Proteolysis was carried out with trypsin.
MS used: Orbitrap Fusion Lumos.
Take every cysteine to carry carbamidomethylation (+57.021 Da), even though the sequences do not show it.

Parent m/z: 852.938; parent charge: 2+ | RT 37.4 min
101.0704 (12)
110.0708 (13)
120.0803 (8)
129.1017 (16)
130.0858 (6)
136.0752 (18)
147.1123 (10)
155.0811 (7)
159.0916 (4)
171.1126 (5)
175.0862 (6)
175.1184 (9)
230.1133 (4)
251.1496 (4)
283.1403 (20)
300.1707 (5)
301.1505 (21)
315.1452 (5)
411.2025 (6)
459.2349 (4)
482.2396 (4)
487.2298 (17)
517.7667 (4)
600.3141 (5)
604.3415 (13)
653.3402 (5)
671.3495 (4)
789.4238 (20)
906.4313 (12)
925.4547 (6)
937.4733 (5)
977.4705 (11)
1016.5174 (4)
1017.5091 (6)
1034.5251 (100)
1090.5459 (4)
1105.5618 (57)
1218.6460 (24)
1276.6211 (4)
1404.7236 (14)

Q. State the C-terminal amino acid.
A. Lysine, written K.

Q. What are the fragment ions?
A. 147.1123: y1+ +K | 604.3415: y5+ | 937.4733: y8+ +AFD | 1034.5251: y9+ +P | 517.7667: y9++ | 1105.5618: y10+ +A | 1218.6460: y11+ +L | 1404.7236: y12+ +W | 301.1505: b3+ +ATQ | 487.2298: b4+ +W | 600.3141: b5+ +L | 671.3495: b6+ +A | 129.1017: y1-H2O+ | 130.0858: y1-NH3+ | 1016.5174: y9-H2O+ | 155.0811: b2-H2O+ | 283.1403: b3-H2O+ | 653.3402: b6-H2O+ | 459.2349: a4+ | 230.1133: internal-TQ | 300.1707: internal-WL | 315.1452: internal-QW | 101.0704: imm(Q) | 120.0803: imm(F) | 159.0916: imm(W)

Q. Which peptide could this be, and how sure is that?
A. ATQWLAPAFDEATRK [99%]